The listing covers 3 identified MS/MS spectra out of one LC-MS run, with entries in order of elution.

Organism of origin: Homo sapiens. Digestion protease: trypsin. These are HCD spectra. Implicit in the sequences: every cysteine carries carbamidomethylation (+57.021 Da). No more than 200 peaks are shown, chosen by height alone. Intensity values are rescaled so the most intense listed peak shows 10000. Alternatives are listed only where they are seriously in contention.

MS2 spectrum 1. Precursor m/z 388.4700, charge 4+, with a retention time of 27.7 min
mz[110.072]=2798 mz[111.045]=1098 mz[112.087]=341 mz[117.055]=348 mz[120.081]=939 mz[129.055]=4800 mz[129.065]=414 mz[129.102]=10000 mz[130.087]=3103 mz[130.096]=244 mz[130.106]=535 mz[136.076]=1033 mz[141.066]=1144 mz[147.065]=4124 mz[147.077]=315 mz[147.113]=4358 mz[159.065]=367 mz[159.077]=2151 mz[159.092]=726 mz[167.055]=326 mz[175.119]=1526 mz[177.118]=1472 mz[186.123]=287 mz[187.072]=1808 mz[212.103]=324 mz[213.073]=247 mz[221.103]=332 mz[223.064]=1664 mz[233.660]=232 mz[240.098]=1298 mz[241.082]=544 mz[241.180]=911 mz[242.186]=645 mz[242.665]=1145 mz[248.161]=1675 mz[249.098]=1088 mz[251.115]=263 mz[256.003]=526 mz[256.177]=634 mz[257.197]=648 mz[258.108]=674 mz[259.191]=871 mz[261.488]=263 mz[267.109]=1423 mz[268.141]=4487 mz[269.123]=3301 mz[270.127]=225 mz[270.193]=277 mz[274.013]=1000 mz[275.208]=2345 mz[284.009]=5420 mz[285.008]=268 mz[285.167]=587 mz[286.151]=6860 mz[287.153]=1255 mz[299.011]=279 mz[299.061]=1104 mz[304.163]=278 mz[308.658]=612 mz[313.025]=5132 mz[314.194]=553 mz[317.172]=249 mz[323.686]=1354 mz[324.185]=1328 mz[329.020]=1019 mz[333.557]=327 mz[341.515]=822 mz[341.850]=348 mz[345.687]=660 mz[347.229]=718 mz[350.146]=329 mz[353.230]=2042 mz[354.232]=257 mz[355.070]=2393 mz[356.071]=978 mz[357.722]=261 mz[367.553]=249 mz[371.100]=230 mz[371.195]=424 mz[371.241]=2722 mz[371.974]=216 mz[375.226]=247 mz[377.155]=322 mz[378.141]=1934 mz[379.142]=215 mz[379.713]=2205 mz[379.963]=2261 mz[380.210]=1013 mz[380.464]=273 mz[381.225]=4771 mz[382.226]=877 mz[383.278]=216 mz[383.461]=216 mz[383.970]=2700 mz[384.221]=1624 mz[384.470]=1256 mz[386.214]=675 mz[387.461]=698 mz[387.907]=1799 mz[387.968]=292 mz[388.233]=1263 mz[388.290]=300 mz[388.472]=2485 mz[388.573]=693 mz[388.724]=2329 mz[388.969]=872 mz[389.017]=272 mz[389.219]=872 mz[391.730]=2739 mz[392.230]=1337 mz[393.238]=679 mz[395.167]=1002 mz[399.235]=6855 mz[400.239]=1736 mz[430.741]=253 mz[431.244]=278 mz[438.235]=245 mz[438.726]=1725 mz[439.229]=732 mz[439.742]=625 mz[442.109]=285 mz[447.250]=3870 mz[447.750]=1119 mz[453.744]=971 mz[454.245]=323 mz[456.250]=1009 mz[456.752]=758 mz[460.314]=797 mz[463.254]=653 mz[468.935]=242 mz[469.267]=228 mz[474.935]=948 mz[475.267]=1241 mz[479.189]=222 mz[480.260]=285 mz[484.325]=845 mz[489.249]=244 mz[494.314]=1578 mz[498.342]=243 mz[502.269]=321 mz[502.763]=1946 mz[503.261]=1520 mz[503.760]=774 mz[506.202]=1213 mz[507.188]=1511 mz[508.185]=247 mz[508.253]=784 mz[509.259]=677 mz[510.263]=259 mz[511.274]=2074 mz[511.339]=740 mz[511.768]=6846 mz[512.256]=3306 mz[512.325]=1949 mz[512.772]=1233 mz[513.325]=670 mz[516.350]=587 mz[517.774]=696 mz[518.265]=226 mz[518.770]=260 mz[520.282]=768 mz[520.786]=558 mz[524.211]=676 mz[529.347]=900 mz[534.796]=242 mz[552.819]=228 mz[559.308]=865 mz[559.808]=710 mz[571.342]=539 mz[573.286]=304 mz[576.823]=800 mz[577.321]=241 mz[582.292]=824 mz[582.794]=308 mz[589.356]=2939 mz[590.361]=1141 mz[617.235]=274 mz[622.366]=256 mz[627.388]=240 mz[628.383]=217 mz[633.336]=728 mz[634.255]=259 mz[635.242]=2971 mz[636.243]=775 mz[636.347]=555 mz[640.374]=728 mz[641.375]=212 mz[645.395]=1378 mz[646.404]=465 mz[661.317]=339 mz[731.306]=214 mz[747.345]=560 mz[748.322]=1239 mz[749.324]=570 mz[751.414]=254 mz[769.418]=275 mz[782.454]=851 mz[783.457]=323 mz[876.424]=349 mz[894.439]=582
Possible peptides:
* ERILQEHEQIKK: 90%
PTMs: none
Chemical formula: C67H115N21O21
Theoretical neutral mass: 1549.8576 Da
Bonds covered: 10 of 11
Fragment matches:
H immonium 110.072
R-NH3 immonium 112.087
y_1-H2O 129.102
y_1-NH3 130.087
y_1-H2O isotope 130.106
y_1 147.113
int(QE-H2O) 240.098
int(IK) 242.186
int(EH-H2O) 249.098
y_2-H2O 257.197
int(QE) 258.108
y_6 3+ 261.488
int(EH) 267.109
b_2-H2O 268.141
b_2-NH3 269.123
b_2-NH3 isotope 270.127
int(RI) 270.193
y_2 275.208
b_2 286.151
b_2 isotope 287.153
y_5-H2O 2+ 314.194
int(LQE) 371.195
a_3 371.241
int(QEH-H2O) 377.155
b_3-H2O 381.225
b_3-H2O isotope 382.226
int(RIL) 383.278
p-H2O 4+ 383.970
p-NH3 4+ 384.221
p-NH3 4+ isotope 384.470
p 4+ 388.472
p 4+ isotope 388.724
y_6 2+ 391.730
y_6 2+ isotope 392.230
int(QEH) 395.167
b_3 399.235
b_3 isotope 400.239
y_7-H2O 2+ 447.250
y_7-H2O 2+ isotope 447.750
b_7 2+ 453.744
b_7 2+ isotope 454.245
y_7 2+ 456.250
y_7 2+ isotope 456.752
a_4 484.325
b_4-H2O 494.314
y_4-H2O 498.342
int(LQEH) 508.253
y_8-H2O 2+ 511.274
int(RILQ) 511.339
y_8-NH3 2+ 511.768
b_4 512.325
b_4 isotope 513.325
y_4 516.350
b_8 2+ 518.265
b_8 2+ isotope 518.770
y_8 2+ 520.282
y_8 2+ isotope 520.786
int(QEHE) 524.211
b_9-H2O 2+ 573.286
y_9 2+ 576.823
y_9 2+ isotope 577.321
b_9 2+ 582.292
b_9 2+ isotope 582.794
b_5-H2O 622.366
y_5-H2O 627.388
b_5 640.374
b_5 isotope 641.375
y_5 645.395
y_5 isotope 646.404
b_6-H2O 751.414
b_6 769.418
y_6 782.454
y_6 isotope 783.457

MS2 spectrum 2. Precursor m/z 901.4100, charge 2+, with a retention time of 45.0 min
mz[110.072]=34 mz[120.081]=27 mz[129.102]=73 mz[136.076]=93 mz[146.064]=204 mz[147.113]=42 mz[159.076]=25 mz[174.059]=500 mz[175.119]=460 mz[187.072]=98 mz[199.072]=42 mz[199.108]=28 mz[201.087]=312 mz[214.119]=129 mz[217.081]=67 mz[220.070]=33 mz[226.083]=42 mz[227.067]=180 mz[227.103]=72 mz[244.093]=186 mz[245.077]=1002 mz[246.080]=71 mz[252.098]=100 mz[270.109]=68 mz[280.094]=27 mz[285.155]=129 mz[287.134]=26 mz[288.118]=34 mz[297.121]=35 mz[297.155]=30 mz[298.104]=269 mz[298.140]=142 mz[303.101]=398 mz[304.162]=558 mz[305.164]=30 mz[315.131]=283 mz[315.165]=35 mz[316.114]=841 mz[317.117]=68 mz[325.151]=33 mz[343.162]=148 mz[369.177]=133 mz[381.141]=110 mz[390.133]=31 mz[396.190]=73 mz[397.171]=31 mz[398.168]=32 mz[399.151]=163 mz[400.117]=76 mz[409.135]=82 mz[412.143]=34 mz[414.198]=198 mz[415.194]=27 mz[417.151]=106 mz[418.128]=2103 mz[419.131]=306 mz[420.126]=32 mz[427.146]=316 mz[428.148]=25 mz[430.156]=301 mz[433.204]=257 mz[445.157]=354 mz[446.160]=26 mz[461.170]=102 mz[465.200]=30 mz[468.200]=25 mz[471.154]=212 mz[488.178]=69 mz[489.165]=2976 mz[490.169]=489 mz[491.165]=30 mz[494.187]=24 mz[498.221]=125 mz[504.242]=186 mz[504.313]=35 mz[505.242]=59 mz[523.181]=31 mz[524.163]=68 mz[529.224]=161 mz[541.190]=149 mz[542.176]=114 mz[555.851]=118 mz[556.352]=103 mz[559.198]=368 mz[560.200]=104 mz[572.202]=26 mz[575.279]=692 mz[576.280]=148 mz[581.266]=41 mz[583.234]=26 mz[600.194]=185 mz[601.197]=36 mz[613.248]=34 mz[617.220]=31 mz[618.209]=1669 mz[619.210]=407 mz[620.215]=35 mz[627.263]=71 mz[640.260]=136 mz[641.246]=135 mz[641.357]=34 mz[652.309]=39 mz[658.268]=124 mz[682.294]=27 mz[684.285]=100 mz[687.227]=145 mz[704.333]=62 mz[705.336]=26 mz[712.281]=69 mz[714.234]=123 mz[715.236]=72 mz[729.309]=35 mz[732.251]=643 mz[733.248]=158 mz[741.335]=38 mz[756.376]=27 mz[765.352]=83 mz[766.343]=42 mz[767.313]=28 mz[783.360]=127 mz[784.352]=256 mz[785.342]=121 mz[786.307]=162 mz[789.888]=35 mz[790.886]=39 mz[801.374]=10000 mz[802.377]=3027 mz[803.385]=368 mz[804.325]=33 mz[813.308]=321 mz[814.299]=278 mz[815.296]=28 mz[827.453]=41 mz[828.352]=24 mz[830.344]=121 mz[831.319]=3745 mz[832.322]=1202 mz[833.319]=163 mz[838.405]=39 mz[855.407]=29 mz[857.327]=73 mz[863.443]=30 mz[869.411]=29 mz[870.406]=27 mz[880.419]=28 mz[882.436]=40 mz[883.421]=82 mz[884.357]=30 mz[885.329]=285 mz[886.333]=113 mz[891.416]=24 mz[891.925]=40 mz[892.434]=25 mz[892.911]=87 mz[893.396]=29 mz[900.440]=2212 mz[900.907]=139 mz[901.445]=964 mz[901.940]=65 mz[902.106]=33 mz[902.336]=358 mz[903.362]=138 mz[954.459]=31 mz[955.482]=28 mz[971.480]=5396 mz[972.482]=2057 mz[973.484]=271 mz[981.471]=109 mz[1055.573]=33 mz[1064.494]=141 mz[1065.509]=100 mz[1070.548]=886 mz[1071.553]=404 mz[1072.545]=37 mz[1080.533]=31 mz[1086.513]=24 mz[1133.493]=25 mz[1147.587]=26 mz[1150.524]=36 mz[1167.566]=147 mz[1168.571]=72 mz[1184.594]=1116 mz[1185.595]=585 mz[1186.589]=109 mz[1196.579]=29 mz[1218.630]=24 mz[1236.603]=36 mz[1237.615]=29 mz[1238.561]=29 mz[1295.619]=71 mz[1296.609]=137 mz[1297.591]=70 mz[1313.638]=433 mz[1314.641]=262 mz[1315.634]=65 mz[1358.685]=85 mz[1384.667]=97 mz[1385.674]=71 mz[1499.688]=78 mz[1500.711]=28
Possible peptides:
* (carb)-MQDAENVAVPEAAEER: 99%
PTMs: carbamylation on the N-terminus
Chemical formula: C72H116N22O30S
Theoretical neutral mass: 1800.7948 Da
Bonds covered: 12 of 15
Fragment matches:
int(DA-CO) 159.076
y_1 175.119
int(DA) 187.072
int(PE-CO) 199.108
int(AE) 201.087
int(NV) 214.119
int(PE) 227.103
int(QD) 244.093
int(NVA) 285.155
y_2-NH3 287.134
int(DAE-H2O) 298.104
int(PEA) 298.140
y_2 304.162
y_2 isotope 305.164
int(QDA) 315.131
int(DAE) 316.114
int(DAE) isotope 317.117
int(ENV-H2O) 325.151
int(ENV) 343.162
int(PEAA) 369.177
int(AENV) 414.198
y_3-H2O 415.194
int(DAEN) 430.156
y_3 433.204
int(PEAAE) 498.221
y_4 504.242
y_4 isotope 505.242
y_5 575.279
y_5 isotope 576.280
int(PEAAEE) 627.263
y_7-H2O 783.360
y_7-NH3 784.352
y_7 801.374
y_7 isotope 802.377
y_7 2nd isotope 803.385
b_7-NH3 814.299
b_7-NH3 isotope 815.296
y_8-H2O 882.436
y_8-NH3 883.421
b_8-H2O 884.357
y_9-NH3 954.459
y_9 971.480
y_9 isotope 972.482
y_9 2nd isotope 973.484
y_10 1070.548
y_10 isotope 1071.553
y_11-NH3 1167.566
y_11-NH3 isotope 1168.571
y_11 1184.594
y_11 isotope 1185.595
y_11 2nd isotope 1186.589
y_12-H2O 1295.619
y_12-NH3 1296.609
y_12 1313.638
y_12 isotope 1314.641
y_12 2nd isotope 1315.634
y_13 1384.667
y_13 isotope 1385.674
y_14 1499.688

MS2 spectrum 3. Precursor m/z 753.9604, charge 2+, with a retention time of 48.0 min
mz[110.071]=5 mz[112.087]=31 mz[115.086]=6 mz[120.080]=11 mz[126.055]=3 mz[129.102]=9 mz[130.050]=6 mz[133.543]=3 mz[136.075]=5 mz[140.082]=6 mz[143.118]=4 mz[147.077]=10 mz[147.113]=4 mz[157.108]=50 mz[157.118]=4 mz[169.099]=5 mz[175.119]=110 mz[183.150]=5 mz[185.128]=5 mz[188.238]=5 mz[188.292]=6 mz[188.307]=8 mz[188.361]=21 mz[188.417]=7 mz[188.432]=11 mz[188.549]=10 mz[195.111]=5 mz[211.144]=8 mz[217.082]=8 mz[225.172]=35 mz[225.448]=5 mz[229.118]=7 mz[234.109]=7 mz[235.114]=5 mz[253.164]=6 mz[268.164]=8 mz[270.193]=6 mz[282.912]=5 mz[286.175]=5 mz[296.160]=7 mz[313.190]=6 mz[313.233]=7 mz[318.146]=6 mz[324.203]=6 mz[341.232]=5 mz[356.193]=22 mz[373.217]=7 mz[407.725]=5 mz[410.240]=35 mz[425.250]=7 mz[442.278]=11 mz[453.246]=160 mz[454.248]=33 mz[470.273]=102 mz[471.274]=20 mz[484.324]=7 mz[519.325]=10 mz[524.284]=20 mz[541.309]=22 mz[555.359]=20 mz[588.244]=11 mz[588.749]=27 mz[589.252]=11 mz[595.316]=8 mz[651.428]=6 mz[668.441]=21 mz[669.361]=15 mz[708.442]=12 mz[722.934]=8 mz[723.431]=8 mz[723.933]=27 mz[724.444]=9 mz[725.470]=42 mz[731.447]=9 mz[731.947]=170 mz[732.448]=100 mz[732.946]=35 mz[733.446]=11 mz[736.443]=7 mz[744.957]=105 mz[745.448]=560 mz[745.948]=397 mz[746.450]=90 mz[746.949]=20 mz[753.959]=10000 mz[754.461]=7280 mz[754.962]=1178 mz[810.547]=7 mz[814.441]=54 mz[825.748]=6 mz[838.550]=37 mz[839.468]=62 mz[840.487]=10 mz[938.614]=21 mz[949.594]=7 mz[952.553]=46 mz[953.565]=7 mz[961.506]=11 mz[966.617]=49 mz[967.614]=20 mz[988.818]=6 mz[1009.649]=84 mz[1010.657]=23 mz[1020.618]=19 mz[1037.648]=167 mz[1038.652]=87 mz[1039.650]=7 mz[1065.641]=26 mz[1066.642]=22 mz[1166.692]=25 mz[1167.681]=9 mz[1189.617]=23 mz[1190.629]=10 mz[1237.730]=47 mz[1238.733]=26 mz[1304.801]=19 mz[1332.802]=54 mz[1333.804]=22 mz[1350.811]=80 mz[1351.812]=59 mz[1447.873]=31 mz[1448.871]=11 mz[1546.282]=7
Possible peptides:
* RLATLLGLQAPPTR: 99%
PTMs: none
Chemical formula: C67H119N21O18
Theoretical neutral mass: 1505.9042 Da
Bonds covered: 12 of 13
Fragment matches:
R-NH3 immonium 112.087
y_1-H2O 157.108
int(AP) 169.099
y_1 175.119
int(LA) 185.128
int(PP) 195.111
b_2-NH3 253.164
int(LAT-H2O) 268.164
b_2 270.193
int(LAT) 286.175
int(PPT) 296.160
a_3 313.233
b_3-NH3 324.203
b_3 341.232
y_3-NH3 356.193
y_3 373.217
int(LQAP) 410.240
b_4-NH3 425.250
b_4 442.278
y_4-NH3 453.246
y_4-NH3 isotope 454.248
y_4 470.273
y_4 isotope 471.274
b_10 2+ 519.325
y_5-NH3 524.284
y_5 541.309
b_5 555.359
b_6-NH3 651.428
b_6 668.441
y_6 669.361
b_7-NH3 708.442
b_7 725.470
p-H2O 2+ 744.957
p-NH3 2+ 745.448
p-NH3 2+ isotope 745.948
p-NH3 2+ 2nd isotope 746.450
p-NH3 2+ 3rd isotope 746.949
p 2+ 753.959
p 2+ isotope 754.461
p 2+ 2nd isotope 754.962
b_8 838.550
y_8 839.468
a_9 938.614
b_9-NH3 949.594
y_9 952.553
y_9 isotope 953.565
b_9 966.617
b_9 isotope 967.614
a_10 1009.649
a_10 isotope 1010.657
b_10-NH3 1020.618
b_10 1037.648
b_10 isotope 1038.652
b_10 2nd isotope 1039.650
y_10 1065.641
y_10 isotope 1066.642
y_11 1166.692
y_12 1237.730
y_12 isotope 1238.733
a_13 1304.801
b_13 1332.802
b_13 isotope 1333.804
y_13 1350.811
y_13 isotope 1351.812